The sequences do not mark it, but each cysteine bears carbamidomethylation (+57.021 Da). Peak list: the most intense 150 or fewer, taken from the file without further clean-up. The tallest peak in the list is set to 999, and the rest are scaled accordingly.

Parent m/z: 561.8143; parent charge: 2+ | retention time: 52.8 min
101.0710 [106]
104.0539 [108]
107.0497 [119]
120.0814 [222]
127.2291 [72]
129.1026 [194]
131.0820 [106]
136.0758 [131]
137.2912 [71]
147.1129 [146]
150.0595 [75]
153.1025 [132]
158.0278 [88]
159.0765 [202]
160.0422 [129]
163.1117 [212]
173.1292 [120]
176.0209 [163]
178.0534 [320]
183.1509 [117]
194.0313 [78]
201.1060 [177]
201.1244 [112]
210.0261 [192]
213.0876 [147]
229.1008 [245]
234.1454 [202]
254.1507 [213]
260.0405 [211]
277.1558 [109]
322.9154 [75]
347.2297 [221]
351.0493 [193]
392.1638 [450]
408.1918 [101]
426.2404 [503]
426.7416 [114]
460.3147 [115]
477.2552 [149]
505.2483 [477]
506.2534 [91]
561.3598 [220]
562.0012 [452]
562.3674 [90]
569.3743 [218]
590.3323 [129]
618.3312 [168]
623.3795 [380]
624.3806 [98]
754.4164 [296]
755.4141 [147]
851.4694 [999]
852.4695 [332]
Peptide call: ASLPMYLLSK
How sure: firm
Mods: none
Elemental formula: C52H87N11O14S
Precursor mass error: -1.3 ppm
Cleavages seen: 8 of 9
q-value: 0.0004
Neutral mass: 1121.614 Da
Residues the ladder does not order: A1-S2
Peak identities: 104.0539 immonium M, 129.1026 y1-H2O, 131.0820 a2, 136.0758 immonium Y, 147.1129 y1, 159.0765 b2, 173.1292 int(SL-CO), 201.1060 int(PM-CO), 201.1244 int(SL), 229.1008 int(PM), 234.1454 y2, 254.1507 b3-H2O, 277.1558 int(YL), 347.2297 y3, 392.1638 int(PMY), 426.2404 y7++, 426.7416 y7++ 13C, 460.3147 y4, 505.2483 int(LPMY), 506.2534 int(LPMY) 13C, 618.3312 int(PMYLL), 623.3795 y5, 624.3806 y5 13C, 754.4164 y6, 755.4141 y6 13C, 851.4694 y7, 852.4695 y7 13C

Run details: The protein sample was treated with trypsin for digestion. For these measurements the instrument was Q Exactive and fragmentation was done by HCD.